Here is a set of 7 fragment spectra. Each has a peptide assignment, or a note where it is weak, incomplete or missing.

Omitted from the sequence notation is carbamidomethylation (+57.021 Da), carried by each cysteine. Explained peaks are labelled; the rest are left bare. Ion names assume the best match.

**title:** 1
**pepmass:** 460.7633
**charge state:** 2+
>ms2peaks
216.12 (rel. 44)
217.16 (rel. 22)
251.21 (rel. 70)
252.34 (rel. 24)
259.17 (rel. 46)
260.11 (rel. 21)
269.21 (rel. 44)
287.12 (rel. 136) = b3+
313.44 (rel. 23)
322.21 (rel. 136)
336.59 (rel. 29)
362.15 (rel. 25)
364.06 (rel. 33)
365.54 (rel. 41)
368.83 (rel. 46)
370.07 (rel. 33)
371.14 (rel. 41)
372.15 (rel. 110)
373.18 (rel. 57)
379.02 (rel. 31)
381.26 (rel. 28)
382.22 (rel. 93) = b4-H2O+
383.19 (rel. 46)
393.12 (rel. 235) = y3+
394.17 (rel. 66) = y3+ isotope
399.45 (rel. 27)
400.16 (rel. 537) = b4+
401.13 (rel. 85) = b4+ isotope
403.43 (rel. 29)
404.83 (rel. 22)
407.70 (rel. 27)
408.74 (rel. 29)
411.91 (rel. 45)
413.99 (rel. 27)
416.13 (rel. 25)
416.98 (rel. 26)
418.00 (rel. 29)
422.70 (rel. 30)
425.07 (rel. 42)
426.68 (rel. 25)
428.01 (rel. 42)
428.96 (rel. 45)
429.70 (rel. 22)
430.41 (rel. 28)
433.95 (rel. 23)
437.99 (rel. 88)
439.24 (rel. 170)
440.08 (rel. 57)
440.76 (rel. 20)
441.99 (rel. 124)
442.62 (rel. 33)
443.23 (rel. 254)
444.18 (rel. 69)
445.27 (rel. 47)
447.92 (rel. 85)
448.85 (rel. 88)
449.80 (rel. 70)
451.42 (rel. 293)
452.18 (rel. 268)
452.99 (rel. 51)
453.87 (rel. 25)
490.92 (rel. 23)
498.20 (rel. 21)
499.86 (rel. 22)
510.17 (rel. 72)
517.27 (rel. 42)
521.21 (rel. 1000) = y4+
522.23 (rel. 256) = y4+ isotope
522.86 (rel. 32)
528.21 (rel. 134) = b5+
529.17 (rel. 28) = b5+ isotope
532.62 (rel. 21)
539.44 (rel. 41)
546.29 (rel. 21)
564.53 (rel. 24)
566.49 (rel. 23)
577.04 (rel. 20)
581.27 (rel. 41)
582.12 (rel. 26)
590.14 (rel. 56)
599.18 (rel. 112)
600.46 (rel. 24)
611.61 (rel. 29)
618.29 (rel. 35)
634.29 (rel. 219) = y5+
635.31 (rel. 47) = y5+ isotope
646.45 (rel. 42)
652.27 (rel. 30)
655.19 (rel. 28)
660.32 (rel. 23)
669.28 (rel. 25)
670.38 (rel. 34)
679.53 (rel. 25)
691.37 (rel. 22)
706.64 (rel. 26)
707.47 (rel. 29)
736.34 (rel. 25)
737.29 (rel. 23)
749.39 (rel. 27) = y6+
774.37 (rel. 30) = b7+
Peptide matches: {"NGDLKFVK": 0.70, "something else": 0.30}

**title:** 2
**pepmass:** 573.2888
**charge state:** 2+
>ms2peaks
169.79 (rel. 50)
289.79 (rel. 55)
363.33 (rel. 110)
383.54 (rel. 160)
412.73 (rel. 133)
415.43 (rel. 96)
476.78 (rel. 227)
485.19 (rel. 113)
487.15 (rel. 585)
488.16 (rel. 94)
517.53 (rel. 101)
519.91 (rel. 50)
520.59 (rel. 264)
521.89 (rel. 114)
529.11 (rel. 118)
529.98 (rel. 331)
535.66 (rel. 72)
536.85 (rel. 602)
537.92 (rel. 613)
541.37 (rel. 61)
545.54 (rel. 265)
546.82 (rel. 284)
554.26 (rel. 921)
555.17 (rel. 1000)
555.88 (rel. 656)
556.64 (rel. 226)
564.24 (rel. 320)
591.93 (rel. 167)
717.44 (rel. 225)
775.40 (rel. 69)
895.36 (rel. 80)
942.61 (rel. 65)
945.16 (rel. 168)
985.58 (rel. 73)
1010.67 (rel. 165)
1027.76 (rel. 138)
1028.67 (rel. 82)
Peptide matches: none found

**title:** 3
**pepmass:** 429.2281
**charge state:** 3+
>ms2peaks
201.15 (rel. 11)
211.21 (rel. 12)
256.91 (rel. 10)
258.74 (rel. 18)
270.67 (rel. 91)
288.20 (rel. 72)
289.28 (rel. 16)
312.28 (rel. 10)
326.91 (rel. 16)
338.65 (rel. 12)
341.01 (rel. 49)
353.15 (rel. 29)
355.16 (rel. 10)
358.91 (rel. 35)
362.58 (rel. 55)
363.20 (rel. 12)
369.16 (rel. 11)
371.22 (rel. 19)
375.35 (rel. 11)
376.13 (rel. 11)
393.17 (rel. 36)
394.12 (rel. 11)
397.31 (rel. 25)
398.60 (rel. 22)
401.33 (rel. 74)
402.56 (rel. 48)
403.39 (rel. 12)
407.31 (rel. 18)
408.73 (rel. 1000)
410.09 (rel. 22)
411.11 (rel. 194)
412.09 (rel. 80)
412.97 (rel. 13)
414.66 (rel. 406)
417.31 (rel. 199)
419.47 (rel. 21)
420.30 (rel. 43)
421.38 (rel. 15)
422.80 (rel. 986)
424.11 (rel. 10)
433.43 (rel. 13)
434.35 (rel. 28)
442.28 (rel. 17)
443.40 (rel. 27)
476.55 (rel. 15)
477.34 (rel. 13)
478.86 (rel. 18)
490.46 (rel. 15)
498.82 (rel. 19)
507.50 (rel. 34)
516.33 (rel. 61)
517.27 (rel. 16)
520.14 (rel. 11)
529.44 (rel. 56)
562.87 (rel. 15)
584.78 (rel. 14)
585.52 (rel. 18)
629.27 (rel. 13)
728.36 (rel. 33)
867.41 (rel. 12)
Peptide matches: no peptide assigned

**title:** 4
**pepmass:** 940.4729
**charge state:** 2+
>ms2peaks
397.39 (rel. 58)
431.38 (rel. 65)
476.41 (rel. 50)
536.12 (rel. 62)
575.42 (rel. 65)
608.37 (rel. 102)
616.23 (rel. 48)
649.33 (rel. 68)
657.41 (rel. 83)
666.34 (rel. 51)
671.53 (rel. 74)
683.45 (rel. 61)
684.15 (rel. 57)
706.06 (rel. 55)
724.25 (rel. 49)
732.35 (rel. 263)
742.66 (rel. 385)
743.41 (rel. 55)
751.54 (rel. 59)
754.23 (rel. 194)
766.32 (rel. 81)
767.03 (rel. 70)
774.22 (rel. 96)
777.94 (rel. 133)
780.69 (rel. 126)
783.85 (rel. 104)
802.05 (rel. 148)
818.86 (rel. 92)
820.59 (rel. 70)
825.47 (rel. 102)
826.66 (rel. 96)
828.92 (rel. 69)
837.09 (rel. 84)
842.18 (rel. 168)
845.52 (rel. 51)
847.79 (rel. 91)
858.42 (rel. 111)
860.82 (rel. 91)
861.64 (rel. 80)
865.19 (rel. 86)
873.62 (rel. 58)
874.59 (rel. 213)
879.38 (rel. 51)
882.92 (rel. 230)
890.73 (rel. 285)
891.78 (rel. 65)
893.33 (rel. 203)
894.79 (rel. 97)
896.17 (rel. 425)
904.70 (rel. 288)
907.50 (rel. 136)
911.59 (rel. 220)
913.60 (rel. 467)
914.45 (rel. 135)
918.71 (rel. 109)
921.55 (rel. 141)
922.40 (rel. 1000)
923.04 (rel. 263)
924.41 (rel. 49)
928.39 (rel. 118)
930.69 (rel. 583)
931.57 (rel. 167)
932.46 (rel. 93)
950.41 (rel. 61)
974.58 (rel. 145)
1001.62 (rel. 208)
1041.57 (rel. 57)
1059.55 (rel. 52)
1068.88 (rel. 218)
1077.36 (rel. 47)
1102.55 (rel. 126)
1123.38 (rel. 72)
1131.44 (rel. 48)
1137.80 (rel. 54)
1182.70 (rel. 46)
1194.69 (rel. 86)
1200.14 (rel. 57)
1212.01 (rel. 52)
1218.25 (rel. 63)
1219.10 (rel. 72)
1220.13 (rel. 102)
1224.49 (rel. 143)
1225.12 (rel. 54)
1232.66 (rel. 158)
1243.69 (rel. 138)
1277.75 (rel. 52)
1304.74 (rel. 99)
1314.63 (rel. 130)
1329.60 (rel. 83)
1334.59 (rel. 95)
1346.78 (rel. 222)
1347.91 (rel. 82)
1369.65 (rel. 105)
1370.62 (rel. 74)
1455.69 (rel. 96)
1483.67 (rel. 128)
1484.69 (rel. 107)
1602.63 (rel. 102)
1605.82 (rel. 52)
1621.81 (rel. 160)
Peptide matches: unidentified

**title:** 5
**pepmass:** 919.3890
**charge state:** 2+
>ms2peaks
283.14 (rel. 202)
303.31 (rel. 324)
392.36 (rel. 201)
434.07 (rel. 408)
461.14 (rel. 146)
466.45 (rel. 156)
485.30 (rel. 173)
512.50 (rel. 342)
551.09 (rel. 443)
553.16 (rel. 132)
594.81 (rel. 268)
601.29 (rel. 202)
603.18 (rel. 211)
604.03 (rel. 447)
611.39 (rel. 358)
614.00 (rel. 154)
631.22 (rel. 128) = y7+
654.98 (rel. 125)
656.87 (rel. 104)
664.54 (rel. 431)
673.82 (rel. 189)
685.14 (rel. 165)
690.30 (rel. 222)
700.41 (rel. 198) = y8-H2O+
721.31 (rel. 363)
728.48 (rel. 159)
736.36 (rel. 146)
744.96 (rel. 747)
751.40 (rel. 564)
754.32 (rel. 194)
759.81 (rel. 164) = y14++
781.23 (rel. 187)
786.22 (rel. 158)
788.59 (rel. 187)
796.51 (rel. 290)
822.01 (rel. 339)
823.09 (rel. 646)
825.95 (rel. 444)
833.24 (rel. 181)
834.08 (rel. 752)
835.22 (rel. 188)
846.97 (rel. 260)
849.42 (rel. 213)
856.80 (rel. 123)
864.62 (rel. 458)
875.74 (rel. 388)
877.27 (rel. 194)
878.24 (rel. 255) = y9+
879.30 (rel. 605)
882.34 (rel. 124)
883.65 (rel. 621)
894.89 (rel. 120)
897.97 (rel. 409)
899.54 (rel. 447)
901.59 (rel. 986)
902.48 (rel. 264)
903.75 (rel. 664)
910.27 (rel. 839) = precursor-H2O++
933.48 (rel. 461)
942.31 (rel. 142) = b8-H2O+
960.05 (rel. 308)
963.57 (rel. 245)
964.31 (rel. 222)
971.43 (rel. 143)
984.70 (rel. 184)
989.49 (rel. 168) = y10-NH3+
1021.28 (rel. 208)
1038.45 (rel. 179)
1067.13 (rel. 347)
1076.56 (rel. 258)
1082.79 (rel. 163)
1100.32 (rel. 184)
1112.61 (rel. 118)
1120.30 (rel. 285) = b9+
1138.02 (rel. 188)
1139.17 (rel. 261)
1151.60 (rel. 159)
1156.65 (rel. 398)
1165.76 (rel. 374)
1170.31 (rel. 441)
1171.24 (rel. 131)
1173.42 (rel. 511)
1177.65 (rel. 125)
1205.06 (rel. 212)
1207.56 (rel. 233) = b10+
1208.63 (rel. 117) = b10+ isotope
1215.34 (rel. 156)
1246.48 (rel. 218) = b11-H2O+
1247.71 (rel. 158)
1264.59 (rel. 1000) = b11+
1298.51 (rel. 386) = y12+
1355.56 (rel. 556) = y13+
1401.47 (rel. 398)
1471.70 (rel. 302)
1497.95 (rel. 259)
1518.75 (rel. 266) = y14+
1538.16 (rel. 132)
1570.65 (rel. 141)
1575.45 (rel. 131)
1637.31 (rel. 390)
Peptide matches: {"TAFYGEYQCSGPGADSK": 0.90}
Elemental formula: C79H112N20O29S; Calculated monoisotopic mass: 1836.7625 Da; Taxon: Ceratopteris richardii; Order not fixed by the main ion series: T1-F3, E6-Q8, P12-K17

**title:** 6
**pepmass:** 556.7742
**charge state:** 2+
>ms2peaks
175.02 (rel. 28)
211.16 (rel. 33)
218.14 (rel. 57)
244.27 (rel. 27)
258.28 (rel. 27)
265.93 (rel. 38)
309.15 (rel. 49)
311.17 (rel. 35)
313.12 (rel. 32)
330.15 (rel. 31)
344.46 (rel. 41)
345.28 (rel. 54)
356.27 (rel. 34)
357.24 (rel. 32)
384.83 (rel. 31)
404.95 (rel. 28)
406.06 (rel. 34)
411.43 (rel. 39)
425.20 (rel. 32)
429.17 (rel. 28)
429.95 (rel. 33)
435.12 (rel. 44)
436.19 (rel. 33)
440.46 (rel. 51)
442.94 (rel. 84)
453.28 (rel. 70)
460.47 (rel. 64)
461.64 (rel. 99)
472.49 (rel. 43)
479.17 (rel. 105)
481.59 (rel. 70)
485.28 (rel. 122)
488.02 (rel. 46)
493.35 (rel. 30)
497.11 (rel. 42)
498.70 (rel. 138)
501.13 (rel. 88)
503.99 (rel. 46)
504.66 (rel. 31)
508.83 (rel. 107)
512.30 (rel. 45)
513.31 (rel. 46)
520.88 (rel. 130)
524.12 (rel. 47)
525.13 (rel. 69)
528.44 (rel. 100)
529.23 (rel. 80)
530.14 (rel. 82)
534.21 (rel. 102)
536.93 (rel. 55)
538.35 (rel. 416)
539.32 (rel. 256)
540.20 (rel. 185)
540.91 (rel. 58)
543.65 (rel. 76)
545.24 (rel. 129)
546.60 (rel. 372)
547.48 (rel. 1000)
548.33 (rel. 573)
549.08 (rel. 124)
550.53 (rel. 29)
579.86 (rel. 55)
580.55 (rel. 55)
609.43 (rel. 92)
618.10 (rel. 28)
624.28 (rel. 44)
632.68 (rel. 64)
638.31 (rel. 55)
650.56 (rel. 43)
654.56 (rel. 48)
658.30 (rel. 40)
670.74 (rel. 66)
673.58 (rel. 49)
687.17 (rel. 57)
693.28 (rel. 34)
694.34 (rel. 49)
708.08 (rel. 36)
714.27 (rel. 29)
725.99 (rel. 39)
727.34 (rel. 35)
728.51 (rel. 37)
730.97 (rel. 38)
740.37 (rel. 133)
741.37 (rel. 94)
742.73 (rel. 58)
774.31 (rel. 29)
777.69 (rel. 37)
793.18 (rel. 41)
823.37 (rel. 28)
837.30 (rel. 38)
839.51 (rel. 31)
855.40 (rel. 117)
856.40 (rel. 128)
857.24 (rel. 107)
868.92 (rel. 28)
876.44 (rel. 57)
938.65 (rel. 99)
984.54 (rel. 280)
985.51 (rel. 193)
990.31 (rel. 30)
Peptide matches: unknown

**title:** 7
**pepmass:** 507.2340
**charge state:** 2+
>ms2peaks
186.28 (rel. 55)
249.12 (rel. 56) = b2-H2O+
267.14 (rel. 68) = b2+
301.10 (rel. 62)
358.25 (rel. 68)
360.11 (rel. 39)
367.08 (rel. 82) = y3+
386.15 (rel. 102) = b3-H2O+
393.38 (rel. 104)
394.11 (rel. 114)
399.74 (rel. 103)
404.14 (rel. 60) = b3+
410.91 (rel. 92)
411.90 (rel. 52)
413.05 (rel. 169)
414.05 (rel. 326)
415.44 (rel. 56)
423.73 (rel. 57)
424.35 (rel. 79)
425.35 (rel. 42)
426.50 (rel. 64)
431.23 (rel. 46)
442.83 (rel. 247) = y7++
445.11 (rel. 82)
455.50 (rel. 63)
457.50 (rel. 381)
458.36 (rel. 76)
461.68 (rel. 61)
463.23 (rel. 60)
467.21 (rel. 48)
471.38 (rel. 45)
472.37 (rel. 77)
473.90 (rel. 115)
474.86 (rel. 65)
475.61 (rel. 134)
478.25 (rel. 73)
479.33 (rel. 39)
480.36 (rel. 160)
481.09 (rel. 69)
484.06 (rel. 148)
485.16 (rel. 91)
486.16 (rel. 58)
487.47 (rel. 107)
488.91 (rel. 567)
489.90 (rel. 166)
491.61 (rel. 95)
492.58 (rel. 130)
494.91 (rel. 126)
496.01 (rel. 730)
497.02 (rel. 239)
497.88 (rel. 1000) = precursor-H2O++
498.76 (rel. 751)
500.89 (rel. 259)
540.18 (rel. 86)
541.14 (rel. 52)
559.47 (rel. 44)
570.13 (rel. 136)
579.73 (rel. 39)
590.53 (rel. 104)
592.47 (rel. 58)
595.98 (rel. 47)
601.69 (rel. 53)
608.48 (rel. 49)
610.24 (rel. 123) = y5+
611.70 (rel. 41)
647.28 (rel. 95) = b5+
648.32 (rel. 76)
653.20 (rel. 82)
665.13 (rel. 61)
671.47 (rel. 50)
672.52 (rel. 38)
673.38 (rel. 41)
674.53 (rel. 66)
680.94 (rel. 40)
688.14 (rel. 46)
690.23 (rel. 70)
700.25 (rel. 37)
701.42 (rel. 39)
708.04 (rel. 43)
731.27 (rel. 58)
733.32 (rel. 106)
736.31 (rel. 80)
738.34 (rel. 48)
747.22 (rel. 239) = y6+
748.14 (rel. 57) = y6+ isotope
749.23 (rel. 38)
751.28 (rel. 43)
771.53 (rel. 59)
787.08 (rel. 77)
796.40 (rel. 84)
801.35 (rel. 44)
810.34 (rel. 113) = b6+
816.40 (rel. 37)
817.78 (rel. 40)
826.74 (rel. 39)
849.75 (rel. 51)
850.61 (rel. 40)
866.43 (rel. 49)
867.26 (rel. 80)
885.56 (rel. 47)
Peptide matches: {"(+42.01)-SHHWGYGK": 0.80, "something else": 0.20}

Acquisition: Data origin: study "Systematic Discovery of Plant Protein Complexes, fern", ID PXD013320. The sample originates from Ceratopteris richardii. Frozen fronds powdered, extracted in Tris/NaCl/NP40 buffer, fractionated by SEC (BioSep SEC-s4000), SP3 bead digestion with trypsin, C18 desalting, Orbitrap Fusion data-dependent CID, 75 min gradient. Protein cleavage by trypsin. MS/MS acquired on Orbitrap Fusion. Fragment masses are of low resolution, good to about 0.5 m/z.